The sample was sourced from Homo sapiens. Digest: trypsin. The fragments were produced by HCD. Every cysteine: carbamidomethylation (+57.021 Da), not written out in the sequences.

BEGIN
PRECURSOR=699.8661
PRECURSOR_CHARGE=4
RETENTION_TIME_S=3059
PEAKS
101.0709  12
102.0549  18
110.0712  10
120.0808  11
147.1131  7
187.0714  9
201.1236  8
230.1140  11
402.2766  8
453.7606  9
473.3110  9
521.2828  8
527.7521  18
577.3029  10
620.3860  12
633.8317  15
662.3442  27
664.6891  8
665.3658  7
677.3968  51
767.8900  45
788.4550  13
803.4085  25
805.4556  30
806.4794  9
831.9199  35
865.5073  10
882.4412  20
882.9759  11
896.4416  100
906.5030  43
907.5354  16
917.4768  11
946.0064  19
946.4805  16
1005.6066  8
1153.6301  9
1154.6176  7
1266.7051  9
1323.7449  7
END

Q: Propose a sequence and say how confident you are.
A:
* DNERVVGFHVLGPNAGEVTQGFAAALK	firm, 99%

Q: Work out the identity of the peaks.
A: [(147.1131, "y1 +K"), (473.3110, "y5"), (677.3968, "y7 +GF"), (805.4556, "y8 +Q"), (906.5030, "y9 +T"), (527.7521, "b9++"), (633.8317, "b11++ +VL"), (662.3442, "b12++ +G"), (767.8900, "b14++ +PN"), (803.4085, "b15++ +A"), (831.9199, "b16++ +G"), (896.4416, "b17++ +E"), (187.0714, "internal GE"), (201.1236, "internal VT"), (230.1140, "internal TQ"), (101.0709, "immonium Q"), (102.0549, "immonium E"), (110.0712, "immonium H"), (120.0808, "immonium F")]